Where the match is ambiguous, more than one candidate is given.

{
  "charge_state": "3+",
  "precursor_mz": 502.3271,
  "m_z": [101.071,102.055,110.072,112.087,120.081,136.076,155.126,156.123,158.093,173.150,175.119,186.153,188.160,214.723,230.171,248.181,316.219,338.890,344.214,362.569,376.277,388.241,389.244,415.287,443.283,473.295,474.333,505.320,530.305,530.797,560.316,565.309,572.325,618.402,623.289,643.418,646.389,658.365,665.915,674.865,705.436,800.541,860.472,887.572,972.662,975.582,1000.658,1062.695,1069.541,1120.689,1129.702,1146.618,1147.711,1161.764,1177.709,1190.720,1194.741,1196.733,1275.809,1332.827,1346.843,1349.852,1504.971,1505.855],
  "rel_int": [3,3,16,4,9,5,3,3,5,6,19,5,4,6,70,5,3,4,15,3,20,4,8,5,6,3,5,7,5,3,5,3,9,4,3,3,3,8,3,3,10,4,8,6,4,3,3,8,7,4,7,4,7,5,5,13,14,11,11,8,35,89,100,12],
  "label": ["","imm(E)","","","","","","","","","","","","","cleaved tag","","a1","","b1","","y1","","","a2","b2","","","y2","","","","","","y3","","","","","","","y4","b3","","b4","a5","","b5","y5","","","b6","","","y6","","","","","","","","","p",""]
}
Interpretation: (tmt)-NVK(tmt)SLEK(tmt)
Certainty: 99%
Modifications: a TMT 6/10/11-plex tag on the N-terminus, a TMT 6/10/11-plex tag on K3 and a TMT 6/10/11-plex tag on K7; Mass error: +0.1 ppm; Share of listed intensity explained: 41%; Cleavages seen: 6 of 6; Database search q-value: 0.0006; Source protein: Small ribosomal subunit protein uS10 (RPS20, P60866); Position in protein: 28-34; Measured neutral mass: 1503.959 Da; Stretches of unproven order: none

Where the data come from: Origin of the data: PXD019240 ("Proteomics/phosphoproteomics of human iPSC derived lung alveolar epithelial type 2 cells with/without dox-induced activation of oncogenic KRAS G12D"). The sample was obtained from Homo sapiens. Proteins were digested with trypsin. Measured on Q Exactive HF-X. Fragments with a clear isotope pattern were recalculated as singly charged ions.